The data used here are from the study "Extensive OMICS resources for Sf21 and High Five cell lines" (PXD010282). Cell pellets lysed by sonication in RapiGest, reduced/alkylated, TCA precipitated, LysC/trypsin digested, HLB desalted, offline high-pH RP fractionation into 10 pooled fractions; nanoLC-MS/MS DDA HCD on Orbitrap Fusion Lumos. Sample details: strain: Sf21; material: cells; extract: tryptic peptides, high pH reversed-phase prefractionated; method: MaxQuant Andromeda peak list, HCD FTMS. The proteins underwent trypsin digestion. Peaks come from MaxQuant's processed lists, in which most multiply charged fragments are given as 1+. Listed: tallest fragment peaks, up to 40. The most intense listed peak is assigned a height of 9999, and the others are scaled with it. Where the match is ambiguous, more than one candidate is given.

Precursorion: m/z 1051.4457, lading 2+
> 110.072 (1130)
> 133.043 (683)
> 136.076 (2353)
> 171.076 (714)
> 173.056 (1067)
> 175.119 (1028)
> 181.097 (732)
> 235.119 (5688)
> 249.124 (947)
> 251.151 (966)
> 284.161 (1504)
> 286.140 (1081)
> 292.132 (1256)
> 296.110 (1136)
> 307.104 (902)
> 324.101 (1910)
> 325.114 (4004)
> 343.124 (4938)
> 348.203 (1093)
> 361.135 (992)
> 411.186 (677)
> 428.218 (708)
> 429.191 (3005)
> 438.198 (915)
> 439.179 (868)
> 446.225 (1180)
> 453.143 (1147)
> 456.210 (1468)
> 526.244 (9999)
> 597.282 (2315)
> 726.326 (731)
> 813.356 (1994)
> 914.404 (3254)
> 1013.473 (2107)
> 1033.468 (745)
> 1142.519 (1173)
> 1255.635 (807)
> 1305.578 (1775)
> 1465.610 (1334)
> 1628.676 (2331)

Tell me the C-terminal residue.
Cysteine (C).

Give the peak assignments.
[(110.072, "imm(H)"), (133.043, "imm(C(cam))"), (136.076, "imm(Y)"), (173.056, "b2"), (235.119, "internal PH"), (251.151, "internal HL"), (292.132, "y2"), (296.110, "internal YC(+57.02)-CO"), (324.101, "internal YC(+57.02)"), (343.124, "b4-H2O"), (348.203, "internal PHL"), (361.135, "b4"), (411.186, "y3-H2O"), (429.191, "y3"), (453.143, "internal C(+57.02)YE"), (456.210, "b5-H2O"), (526.244, "y4"), (597.282, "y5"), (726.326, "y6"), (813.356, "y7"), (914.404, "y8"), (1013.473, "y9"), (1142.519, "y10"), (1305.578, "y11"), (1465.610, "y12"), (1628.676, "y13")]

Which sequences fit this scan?
GDSTIYC(+57.02)YEVTSEAPHLC(+57.02)
Posterior probability: 99%
Next best: -

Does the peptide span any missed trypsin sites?
No.

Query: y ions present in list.
y2, y3, y4, y5, y6, y7, y8, y9, y10, y11, y12 and y13.